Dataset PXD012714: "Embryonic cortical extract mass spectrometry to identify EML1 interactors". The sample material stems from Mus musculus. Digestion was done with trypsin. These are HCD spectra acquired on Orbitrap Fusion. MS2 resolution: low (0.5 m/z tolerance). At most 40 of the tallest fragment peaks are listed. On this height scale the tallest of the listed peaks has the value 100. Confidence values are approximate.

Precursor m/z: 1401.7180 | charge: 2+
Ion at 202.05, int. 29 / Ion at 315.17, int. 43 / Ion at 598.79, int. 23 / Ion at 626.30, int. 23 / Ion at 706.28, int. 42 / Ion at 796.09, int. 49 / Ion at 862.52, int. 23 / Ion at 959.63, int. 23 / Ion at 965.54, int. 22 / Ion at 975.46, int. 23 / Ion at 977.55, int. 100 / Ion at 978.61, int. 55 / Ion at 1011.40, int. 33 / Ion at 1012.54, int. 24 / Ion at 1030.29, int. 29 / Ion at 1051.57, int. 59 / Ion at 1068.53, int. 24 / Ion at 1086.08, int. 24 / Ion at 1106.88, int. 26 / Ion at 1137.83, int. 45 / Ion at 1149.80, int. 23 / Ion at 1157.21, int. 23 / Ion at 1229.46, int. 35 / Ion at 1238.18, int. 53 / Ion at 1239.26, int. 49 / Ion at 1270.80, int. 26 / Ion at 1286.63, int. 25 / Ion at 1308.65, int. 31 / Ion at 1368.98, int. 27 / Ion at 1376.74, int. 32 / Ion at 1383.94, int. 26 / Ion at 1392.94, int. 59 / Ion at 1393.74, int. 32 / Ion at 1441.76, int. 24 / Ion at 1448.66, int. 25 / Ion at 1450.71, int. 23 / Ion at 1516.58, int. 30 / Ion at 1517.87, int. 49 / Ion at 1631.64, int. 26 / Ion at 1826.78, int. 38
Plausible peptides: {"SNLVDNTNQVEVLQRDPSSPLYSVK": "very likely"}
Mass error: +0.7 ppm; Share of listed intensity explained: 37%; Bond coverage: 7 of 24; Observed mass: 2801.421 Da
Peaks accounted for:
Ion at 202.05, int. 29 <b2> / Ion at 315.17, int. 43 <b3> / Ion at 598.79, int. 23 <n/a> / Ion at 626.30, int. 23 <b6-17> / Ion at 706.28, int. 42 <y6> / Ion at 796.09, int. 49 <n/a> / Ion at 862.52, int. 23 <y8-18> / Ion at 959.63, int. 23 <n/a> / Ion at 965.54, int. 22 <n/a> / Ion at 975.46, int. 23 <n/a> / Ion at 977.55, int. 100 <y9> / Ion at 978.61, int. 55 <y9 M+1> / Ion at 1011.40, int. 33 <n/a> / Ion at 1012.54, int. 24 <n/a> / Ion at 1030.29, int. 29 <y18^2+> / Ion at 1051.57, int. 59 <n/a> / Ion at 1068.53, int. 24 <b10-17> / Ion at 1086.08, int. 24 <n/a> / Ion at 1106.88, int. 26 <n/a> / Ion at 1137.83, int. 45 <y20^2+> / Ion at 1149.80, int. 23 <n/a> / Ion at 1157.21, int. 23 <n/a> / Ion at 1229.46, int. 35 <n/a> / Ion at 1238.18, int. 53 <n/a> / Ion at 1239.26, int. 49 <n/a> / Ion at 1270.80, int. 26 <n/a> / Ion at 1286.63, int. 25 <n/a> / Ion at 1308.65, int. 31 <n/a> / Ion at 1368.98, int. 27 <n/a> / Ion at 1376.74, int. 32 <y12> / Ion at 1383.94, int. 26 <n/a> / Ion at 1392.94, int. 59 <p-18^2+> / Ion at 1393.74, int. 32 <n/a> / Ion at 1441.76, int. 24 <n/a> / Ion at 1448.66, int. 25 <n/a> / Ion at 1450.71, int. 23 <n/a> / Ion at 1516.58, int. 30 <n/a> / Ion at 1517.87, int. 49 <n/a> / Ion at 1631.64, int. 26 <n/a> / Ion at 1826.78, int. 38 <n/a>